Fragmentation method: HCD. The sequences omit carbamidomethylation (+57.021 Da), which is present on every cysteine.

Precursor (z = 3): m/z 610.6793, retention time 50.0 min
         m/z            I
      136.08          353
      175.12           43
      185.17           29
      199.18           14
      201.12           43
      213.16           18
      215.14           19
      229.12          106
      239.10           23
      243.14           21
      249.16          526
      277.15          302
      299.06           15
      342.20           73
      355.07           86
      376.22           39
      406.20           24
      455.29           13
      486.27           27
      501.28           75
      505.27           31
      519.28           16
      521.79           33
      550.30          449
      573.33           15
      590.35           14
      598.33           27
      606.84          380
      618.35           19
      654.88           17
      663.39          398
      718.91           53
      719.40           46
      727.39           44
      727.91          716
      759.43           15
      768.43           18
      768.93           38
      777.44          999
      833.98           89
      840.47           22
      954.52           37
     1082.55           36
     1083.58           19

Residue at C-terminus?
Arginine, symbol R.

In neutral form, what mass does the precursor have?
The expression (m/z − 1.00728) × 3 evaluates to 1829.016 Da.

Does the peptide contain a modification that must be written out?
Negative.

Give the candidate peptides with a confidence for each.
YLVELLGANLSRPTQR (almost certain)

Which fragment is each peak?
imm(Y) = 136.08; y1 = 175.12; int. LV-CO = 185.17; int. LS = 201.12; int. LV = 213.16; int. EL-CO = 215.14; int. VE = 229.12; int. EL = 243.14; a2 = 249.16; b2 = 277.15; int. LVE = 342.20; b3 = 376.22; int. LVEL = 455.29; y8^2 = 486.27; y4 = 501.28; b4 = 505.27; y9^2 = 521.79; y10^2 = 550.30; a5 = 590.35; y11-NH3^2 = 598.33; y11^2 = 606.84; b5 = 618.35; y12-NH3^2 = 654.88; y12^2 = 663.39; y13-H2O^2 = 718.91; y13-NH3^2 = 719.40; y6-NH3 = 727.39; y13^2 = 727.91; y14-H2O^2 = 768.43; y14-NH3^2 = 768.93; y14^2 = 777.44; y15^2 = 833.98; y7-NH3 = 840.47; y8-NH3 = 954.52

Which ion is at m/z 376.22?
The peak at m/z 376.22 is assigned to b3, which represents the first 3 residues (YLV), charge 1+.